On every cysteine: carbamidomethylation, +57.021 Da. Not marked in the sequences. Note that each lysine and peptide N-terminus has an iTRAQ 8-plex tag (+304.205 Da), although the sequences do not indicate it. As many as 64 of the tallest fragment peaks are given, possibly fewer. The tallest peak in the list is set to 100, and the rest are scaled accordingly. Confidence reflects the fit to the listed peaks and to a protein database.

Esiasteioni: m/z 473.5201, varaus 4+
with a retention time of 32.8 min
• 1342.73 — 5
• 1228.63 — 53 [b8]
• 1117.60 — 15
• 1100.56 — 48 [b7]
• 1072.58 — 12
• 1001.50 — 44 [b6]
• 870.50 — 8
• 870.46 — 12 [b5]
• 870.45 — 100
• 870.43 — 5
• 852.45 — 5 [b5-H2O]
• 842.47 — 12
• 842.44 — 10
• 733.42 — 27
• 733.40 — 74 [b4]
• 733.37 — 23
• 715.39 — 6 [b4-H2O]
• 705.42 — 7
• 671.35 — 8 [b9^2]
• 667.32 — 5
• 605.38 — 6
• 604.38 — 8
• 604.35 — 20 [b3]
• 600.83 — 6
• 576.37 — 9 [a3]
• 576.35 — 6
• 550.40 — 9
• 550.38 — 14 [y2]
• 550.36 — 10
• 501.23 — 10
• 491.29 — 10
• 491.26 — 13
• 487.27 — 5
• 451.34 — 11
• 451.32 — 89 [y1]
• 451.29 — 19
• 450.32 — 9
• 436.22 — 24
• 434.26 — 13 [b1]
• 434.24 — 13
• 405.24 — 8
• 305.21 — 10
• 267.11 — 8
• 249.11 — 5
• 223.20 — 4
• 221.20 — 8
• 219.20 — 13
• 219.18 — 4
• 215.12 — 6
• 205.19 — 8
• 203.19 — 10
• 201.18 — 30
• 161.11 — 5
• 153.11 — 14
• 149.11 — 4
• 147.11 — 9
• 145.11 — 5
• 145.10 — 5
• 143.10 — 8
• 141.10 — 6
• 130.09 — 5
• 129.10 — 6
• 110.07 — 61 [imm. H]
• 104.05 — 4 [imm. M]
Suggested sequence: EGLEHMVQLVK
Match confidence: secure
Theoretical neutral mass: 1890.0858 Da
Error: -18.2 ppm
Intensity explained: 45%
Observed mass: 1890.051 Da
Order taken from the database: G2-L3

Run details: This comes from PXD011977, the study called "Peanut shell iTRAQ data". Species: Arachis hypogaea. Experimental condition: run type: fraction series; material: shell; extract: high-pH reversed-phase peptide fraction; itraq channels: mixed treatment conditions. Enzyme used for proteolysis: trypsin. Acquisition instrument: TripleTOF 5600.